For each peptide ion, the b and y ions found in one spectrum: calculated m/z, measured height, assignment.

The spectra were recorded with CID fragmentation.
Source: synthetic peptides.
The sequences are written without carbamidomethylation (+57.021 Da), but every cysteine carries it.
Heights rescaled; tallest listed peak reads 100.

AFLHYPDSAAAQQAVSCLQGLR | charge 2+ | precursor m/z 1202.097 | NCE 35
469.2558	10	b4
473.2831	2	y4
586.3671	3	y5
632.3191	43	b5
729.3719	1	b6
746.3978	4	y6
833.4298	26	y7
844.3988	11	b7
886.4414	4	y17^2
931.4308	2	b8
932.4982	10	y8
967.9731	14	y18^2
1002.4680	6	b9
1003.5353	15	y9
1036.5026	35	y19^2
1073.5051	9	b10
1093.0446	12	y20^2
1115.0415	2	b21^2
1131.5939	11	y10
1144.5422	8	b11
1166.5787	2	y21^2
1259.6525	11	y11
1272.6007	7	b12
1330.6896	16	y12
1400.6593	6	b13
1401.7267	20	y13
1471.6964	6	b14
1472.7638	9	y14
1559.7959	27	y15
1570.7649	13	b15
1657.7969	2	b16
1674.8228	3	y16
1771.8756	100	y17
1930.9116	2	b18
1934.9388	15	y18

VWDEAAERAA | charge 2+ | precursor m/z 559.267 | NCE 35
259.1401	2	y5^2
286.1550	26	b2
317.1932	10	y3
359.1799	3	y7^2
401.1819	11	b3
446.2358	29	y4
479.2249	32	b8^2
509.7331	15	y9^2
514.7434	100	b9^2
517.2729	33	y5
530.2245	13	b4
588.3100	21	y6
601.2617	10	b5
672.2988	11	b6
717.3526	19	y7
801.3414	10	b7
832.3795	65	y8
957.4424	15	b8
1018.4589	2	y9

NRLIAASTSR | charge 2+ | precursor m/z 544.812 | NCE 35
175.1190	15	y1
262.1510	6	y2
271.1513	27	b2
284.6819	1	b5^2
363.1987	5	y3
384.2354	7	b3
409.7402	1	y8^2
450.2307	18	y4
487.7907	13	y9^2
497.3195	27	b4
521.2678	39	y5
568.3566	16	b5
592.3049	81	y6
639.3937	36	b6
705.3890	72	y7
726.4257	19	b7
818.4730	100	y8
827.4734	16	b8
914.5054	25	b9

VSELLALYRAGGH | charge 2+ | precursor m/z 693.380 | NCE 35
213.0982	2	y2
270.1197	4	y3
316.1503	5	b3
341.1568	12	y4
387.2063	1	y7^2
422.7249	4	y8^2
429.2344	12	b4
479.2669	9	y9^2
497.2579	39	y5
523.3057	6	b9^2
535.8089	29	y10^2
542.3184	13	b5
558.8242	9	b10^2
587.3350	3	b11^2
600.3302	23	y11^2
613.3555	27	b6
615.8457	7	b12^2
643.8462	16	y12^2
660.3212	98	y6
726.4396	19	b7
773.4053	62	y7
844.4424	100	y8
889.5029	10	b8
957.5265	39	y9
1045.6040	27	b9
1070.6106	7	y10
1116.6411	11	b10
1173.6626	9	b11
1199.6531	2	y11
1230.6841	23	b12

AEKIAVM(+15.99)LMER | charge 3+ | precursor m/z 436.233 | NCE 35
175.1190	11	y1
201.0870	18	b2
218.1047	2	y3^2
274.6467	5	y4^2
304.1616	24	y2
306.6894	17	b6^2
329.1819	3	b3
348.1644	100	y5^2
380.2071	52	b7^2
397.6986	21	y6^2
442.2660	2	b4
489.7592	5	y8^2
502.2694	6	b9^2
513.3031	16	b5
548.2861	63	y4
553.8066	84	y9^2
566.7906	4	b10^2
612.3715	49	b6
618.3279	21	y10^2
695.3215	28	y5
759.4069	8	b7
872.4910	3	b8

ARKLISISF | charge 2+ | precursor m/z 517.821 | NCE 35
166.0863	23	y1
228.1455	5	b2
235.1659	4	b4^2
253.1183	78	y2
291.7079	3	b5^2
335.2239	10	b6^2
356.2405	8	b3
366.2024	3	y3
391.7660	34	b7^2
404.2524	9	y7^2
435.2820	63	b8^2
453.2344	6	y4
469.3245	16	b4
482.3029	3	y8^2
566.3184	3	y5
582.4086	73	b5
669.4406	38	b6
679.4025	2	y6
782.5247	100	b7
807.4974	4	y7
869.5567	12	b8

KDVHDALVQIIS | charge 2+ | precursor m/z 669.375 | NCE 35
219.1339	2	y2
332.2180	1	y3
460.2766	3	y4
480.2565	4	b4
503.7694	17	b9^2
547.8138	3	y10^2
559.3450	7	y5
560.3115	85	b10^2
595.2834	4	b5
605.3273	3	y11^2
616.8535	100	b11^2
743.4662	2	y7
779.4046	5	b7
858.4931	4	y8
878.4730	10	b8
995.5520	2	y9
1006.5316	6	b9
1094.6205	2	y10
1119.6157	7	b10
1209.6473	3	y11

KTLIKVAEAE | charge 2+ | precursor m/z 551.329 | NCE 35
219.0975	15	y2
230.1499	6	b2
343.2340	5	b3
348.1401	2	y3
419.1772	8	y4
436.7580	1	y8^2
442.2842	6	b8^2
456.3181	24	b4
477.8028	26	b9^2
487.2819	7	y9^2
518.2457	8	y5
584.4130	9	b5
646.3406	30	y6
683.4814	15	b6
754.5186	14	b7
759.4247	25	y7
872.5088	55	y8
883.5612	23	b8
954.5983	11	b9
973.5565	100	y9

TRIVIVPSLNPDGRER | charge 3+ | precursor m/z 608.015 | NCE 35
175.1190	3	y1
230.6350	1	y3^2
235.6579	1	b4^2
258.1561	7	b2
259.1457	75	y4^2
304.1616	5	y2
316.6592	2	y5^2
341.7342	3	b6^2
365.1855	24	y6^2
371.2401	1	b3
390.2605	2	b7^2
422.2070	10	y7^2
460.2627	2	y3
470.3085	7	b4
478.7491	5	y8^2
490.3186	2	b9^2
517.2841	13	y4
522.2651	3	y9^2
547.3400	3	b10^2
570.7914	25	y10^2
583.3926	27	b5
595.8664	7	b11^2
620.3256	12	y11^2
632.3110	6	y5
653.3799	2	b12^2
676.8677	17	y12^2
682.4610	64	b6
726.4019	39	y13^2
729.3638	11	y6
759.9412	11	b14^2
782.9439	100	y14^2
824.4625	56	b15^2
843.4067	3	y7
866.5458	17	b8
979.6299	14	b9
1093.6729	19	b10
1140.5756	1	y10
1305.7526	34	b12

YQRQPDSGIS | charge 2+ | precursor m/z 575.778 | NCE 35
219.1339	2	y2
292.1292	6	b2
363.1874	2	y4
438.2039	2	b7^2
448.2303	16	b3
466.7147	12	b8^2
494.2463	1	y9^2
523.2567	100	b9^2
703.3257	2	y7
788.3686	10	b6
859.4268	16	y8
875.4006	5	b7
932.4221	10	b8
1045.5061	1	b9

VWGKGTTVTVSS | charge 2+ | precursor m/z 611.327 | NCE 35
193.0819	14	y2
286.1550	24	b2
292.1503	4	y3
343.1765	3	b3
365.6978	1	b7^2
393.1980	22	y4
415.2320	3	b8^2
440.2427	1	y9^2
465.7558	21	b9^2
471.2714	15	b4
492.2664	16	y5
515.2900	28	b10^2
528.2929	4	b5
558.8060	84	b11^2
561.7931	13	y11^2
593.3141	100	y6
629.3406	15	b6
694.3618	1	y7
730.3882	11	b7
751.3832	4	y8
829.4567	73	b8
879.4782	3	y9
930.5043	36	b9
936.4996	63	y10
1029.5728	73	b10
1116.6047	1	b11

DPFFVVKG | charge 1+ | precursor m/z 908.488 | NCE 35
360.1554	2	b3
402.2711	2	y4
507.2238	8	b4
549.3395	3	y5
606.2922	31	b5
696.4079	4	y6
705.3607	45	b6
793.4607	100	y7
833.4556	5	b7

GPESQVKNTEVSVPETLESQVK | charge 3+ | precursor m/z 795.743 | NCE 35
461.2718	4	y4
515.7744	28	y9^2
535.7593	1	b10^2
565.3086	3	y10^2
585.2935	8	b11^2
590.3144	4	y5
598.2831	3	b6
608.8246	2	y11^2
628.8095	10	b12^2
658.3588	3	y12^2
678.3437	35	b13^2
703.3985	4	y6
722.8801	2	y13^2
726.3781	3	b7
773.4039	14	y14^2
804.4462	3	y7
830.4254	1	y15^2
841.9152	2	b16^2
894.4729	2	y16^2
898.4573	5	b17^2
933.4888	3	y8
941.4687	1	b9
944.0071	1	y17^2
962.9786	5	b18^2
1006.4946	5	b19^2
1008.0364	1	y18^2
1030.5415	100	y9
1070.5112	9	b10
1120.0581	14	b21^2
1129.6100	2	y10
1169.5797	2	b11
1216.6420	4	y11
1256.6117	1	b12
1355.6802	11	b13

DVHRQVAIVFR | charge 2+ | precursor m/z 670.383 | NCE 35
322.1874	2	y2
352.1616	3	b3
403.7170	6	b7^2
416.7556	1	y7^2
421.2558	2	y3
460.2591	5	b8^2
494.8062	3	y8^2
508.2627	3	b4
509.7932	3	b9^2
534.3398	2	y4
563.3356	8	y9^2
583.3275	2	b10^2
605.3770	6	y5
612.8698	100	y10^2
636.3212	1	b5
704.4454	4	y6
735.3896	1	b6
806.4268	3	b7
832.5040	11	y7
919.5108	5	b8
1018.5792	7	b9
1165.6477	7	b10